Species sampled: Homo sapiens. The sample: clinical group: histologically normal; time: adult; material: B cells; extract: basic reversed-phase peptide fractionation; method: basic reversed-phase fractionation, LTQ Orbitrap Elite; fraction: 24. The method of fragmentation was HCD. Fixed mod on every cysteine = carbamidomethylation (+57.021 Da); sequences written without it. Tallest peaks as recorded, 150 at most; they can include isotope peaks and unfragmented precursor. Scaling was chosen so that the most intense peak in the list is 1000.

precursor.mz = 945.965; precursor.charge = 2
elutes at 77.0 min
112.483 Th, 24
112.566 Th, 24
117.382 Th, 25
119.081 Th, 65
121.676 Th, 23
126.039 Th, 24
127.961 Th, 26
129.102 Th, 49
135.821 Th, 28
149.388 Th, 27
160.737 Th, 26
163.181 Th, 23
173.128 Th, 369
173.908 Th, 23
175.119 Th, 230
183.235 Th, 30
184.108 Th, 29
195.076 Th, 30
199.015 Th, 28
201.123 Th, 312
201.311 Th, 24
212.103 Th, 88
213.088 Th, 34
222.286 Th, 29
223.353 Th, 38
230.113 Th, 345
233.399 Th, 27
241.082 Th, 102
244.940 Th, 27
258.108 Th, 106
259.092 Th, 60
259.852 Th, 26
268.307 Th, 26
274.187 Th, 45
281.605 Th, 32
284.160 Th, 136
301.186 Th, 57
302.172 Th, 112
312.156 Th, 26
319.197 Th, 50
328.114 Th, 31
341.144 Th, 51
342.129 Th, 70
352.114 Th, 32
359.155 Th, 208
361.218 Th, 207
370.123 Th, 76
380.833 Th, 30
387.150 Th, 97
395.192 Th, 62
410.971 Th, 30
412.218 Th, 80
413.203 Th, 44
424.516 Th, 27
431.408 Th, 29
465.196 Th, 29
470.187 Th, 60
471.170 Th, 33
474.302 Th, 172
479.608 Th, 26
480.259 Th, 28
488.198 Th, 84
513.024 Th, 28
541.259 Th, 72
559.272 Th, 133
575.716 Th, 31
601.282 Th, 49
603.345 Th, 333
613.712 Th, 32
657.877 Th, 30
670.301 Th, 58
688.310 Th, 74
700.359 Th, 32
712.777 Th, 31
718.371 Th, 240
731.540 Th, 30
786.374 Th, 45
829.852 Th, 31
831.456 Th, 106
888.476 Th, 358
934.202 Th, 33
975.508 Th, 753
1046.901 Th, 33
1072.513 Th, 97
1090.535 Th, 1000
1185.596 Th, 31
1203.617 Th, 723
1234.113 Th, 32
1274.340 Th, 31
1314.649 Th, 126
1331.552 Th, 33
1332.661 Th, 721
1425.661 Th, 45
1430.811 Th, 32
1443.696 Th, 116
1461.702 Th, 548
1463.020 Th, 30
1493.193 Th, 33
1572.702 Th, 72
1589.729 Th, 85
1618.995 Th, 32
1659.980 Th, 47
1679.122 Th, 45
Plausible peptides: {"SLTQEELDSGLDELSVR": "very high, 99%"}
Modified residues: none
Calculated monoisotopic mass: 1889.9218 Da
Explained intensity: 77%
Protein: PALM2-AKAP2 fusion protein (PALM2AKAP2, Q9Y2D5)
Annotated peaks:
y10: 1090.535
y9: 975.508
y11: 1203.617
y12: 1332.661
y13: 1461.702
a2: 173.128
y8: 888.476
internal-TQ: 230.113
y5: 603.345
b2: 201.123
y6: 718.371
y1: 175.119
internal-TQE: 359.155
y3: 361.218
y4: 474.302
b3-H2O: 284.160
b5: 559.272
y12-H2O: 1314.649
y13-H2O: 1443.696
b3: 302.172
internal-QE: 258.108
y7: 831.456
internal-EE-H2O: 241.082
internal-QEE: 387.150
internal-TQ-H2O: 212.103
internal-TQEE: 488.198
b4-H2O: 412.218
b6: 688.310
b5-H2O: 541.259
internal-EE: 259.092
b6-H2O: 670.301
internal-TQE-H2O: 341.144
y14-H2O^2: 786.374
y2: 274.187
b4-NH3: 413.203
y6-H2O: 700.359